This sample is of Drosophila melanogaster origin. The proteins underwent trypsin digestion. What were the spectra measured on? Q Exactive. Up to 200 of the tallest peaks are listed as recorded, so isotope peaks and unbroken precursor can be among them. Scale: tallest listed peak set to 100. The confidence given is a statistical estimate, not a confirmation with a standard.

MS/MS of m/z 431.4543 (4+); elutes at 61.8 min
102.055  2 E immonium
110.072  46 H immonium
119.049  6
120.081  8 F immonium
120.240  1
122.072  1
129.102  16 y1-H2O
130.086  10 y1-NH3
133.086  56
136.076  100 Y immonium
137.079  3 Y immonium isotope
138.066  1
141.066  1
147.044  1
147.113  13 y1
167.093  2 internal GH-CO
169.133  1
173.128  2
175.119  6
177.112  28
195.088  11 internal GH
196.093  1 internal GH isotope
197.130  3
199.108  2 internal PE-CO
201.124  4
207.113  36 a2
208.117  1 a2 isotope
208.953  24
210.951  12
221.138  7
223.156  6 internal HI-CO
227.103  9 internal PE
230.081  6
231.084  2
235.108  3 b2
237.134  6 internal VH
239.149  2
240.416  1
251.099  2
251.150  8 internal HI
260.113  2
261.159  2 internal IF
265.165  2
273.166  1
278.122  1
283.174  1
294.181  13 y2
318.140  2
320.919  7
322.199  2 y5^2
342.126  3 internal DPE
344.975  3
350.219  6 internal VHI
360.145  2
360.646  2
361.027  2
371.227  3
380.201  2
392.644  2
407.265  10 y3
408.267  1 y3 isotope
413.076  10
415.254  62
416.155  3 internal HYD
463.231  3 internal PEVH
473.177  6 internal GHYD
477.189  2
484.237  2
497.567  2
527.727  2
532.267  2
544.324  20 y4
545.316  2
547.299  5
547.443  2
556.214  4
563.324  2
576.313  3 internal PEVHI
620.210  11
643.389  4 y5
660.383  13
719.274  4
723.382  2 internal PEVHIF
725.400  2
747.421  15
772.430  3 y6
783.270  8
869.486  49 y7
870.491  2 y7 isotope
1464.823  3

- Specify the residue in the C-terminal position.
  Lysine (K)

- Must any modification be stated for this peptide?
  Yes (oxidation on M3).

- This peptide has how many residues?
  It has 14 residues.

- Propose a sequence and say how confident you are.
    AYM[+15.9949]GHYDPEVHIFK, near certain

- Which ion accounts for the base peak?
  m/z 136.076: Y immonium, the immonium ion of tyrosine.

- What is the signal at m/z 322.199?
  The peak at m/z 322.199 belongs to y5^2, i.e. the last 5 residues (VHIFK), charge 2+.

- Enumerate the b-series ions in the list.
  b2.